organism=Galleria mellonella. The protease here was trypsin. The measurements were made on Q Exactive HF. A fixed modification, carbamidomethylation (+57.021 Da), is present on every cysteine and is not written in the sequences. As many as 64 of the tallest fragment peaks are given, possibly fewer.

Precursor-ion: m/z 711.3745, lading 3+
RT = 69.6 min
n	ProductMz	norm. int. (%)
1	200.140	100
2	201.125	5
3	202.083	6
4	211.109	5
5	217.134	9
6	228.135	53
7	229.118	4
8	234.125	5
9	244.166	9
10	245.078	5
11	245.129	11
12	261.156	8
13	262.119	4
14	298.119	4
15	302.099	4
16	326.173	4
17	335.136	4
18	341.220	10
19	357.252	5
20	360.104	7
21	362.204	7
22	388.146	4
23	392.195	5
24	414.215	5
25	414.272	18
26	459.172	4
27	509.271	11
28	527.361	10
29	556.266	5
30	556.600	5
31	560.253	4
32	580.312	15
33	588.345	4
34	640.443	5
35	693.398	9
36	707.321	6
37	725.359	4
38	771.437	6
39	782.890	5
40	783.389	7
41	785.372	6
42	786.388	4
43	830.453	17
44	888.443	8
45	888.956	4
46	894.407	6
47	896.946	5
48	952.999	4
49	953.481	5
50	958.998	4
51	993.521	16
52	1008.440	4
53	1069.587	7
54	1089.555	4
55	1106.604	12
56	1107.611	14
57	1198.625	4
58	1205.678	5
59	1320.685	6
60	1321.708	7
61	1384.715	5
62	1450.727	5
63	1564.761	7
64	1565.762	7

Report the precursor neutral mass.
Neutral mass: 2131.102 Da; formula: (m/z − 1.00728) × 3.

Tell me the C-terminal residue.
That is lysine (K).

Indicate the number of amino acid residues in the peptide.
Peptide length = 18 residues.

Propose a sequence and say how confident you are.
NILNLDEDVLYHLAFTNK 0.99

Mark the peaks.
200.140 a2
228.135 b2
830.453 y7
993.521 y8
580.312 y5
1107.611 y9+i
1106.604 y9
509.271 y4
341.220 b3
693.398 y6
261.156 y2
1565.762 y13+i
360.104 DED internal
1564.761 y13
362.204 y3
783.389 y13^2+i
1320.685 y11
211.109 b2-NH3
414.215 LYH internal
245.078 DE internal
201.125 LD-CO internal
782.890 y13^2
1205.678 y10
952.999 y16^2
229.118 LD internal
459.172 DEDV internal

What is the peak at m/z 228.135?
The signal at m/z 228.135 is annotated b2: the first 2 residues (NI), charge 1+.

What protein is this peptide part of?
Uridine phosphorylase 1-like (LOC113513672, A0A6J1WNV9), residues 51 to 68.